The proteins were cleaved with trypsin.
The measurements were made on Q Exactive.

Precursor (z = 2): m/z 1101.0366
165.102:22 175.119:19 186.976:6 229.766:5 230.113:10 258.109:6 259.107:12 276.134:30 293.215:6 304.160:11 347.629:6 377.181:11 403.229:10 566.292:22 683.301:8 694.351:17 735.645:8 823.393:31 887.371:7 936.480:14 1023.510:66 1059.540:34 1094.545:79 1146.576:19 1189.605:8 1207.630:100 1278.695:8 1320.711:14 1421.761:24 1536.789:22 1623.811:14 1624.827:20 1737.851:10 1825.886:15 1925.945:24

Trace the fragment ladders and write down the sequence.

For the precursor at m/z 1101.0366 in charge state 2+, the neutral mass is 2200.059 Da.

y series, C-terminal residue first, counted from water plus a proton (19.018):
y1 175.119: +156.101 = R
y2 304.160: +129.041 = E
y3 403.229: +99.069 = V
y4 566.292: +163.063 = Y
y5 694.351: +128.059 = Q
y6 823.393: +129.042 = E
y7 936.480: +113.087 = L/I
y8 1023.510: +87.030 = S
y9 1094.545: +71.035 = A
y10 1207.630: +113.085 = L/I
y11 1320.711: +113.081 = L/I
y12 1421.761: +101.050 = T
y13 1536.789: +115.028 = D
y14 1623.811: +87.022 = S
y15 1737.851: +114.040 = N
y17 1925.945: +188.094 = tentatively S + T, order unknown
From the final y ion to the full peptide (MH+): 275.12 = tentatively F + Q, or K + M(+15.99), order unknown

Starting from a proton (1.007), the b series reads from the N-terminus:
b2 276.134: +275.127 = tentatively F + Q, or K + M(+15.99), order unknown
b3 377.181: +101.047 = T

From b 377.181, y 1737.851 and the neutral mass: 87.04 = S

Together the steps give <gap 275.127>TSNSDTLLASLEQYVER, with each open stretch written as its mass. Mass does not tell L from I, so L stands for either.

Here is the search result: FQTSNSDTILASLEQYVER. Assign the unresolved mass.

FQ accounts for the 275.127 gap (calc. 275.127).
Peptide mass: 2200.065 Da (calculated).

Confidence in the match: high
Peak annotations: 175.119 is y1, 304.160 is y2, 403.229 is y3, 566.292 is y4, 694.351 is y5, 823.393 is y6, 936.480 is y7, 1023.510 is y8, 1094.545 is y9, 1207.630 is y10, 1320.711 is y11, 1421.761 is y12, 1536.789 is y13, 1623.811 is y14, 1737.851 is y15, 1925.945 is y17, 276.134 is b2, 377.181 is b3, 259.107 is b2-NH3, 230.113 is int(QT), 258.109 is int(EQ), 1624.827 is y14 M+1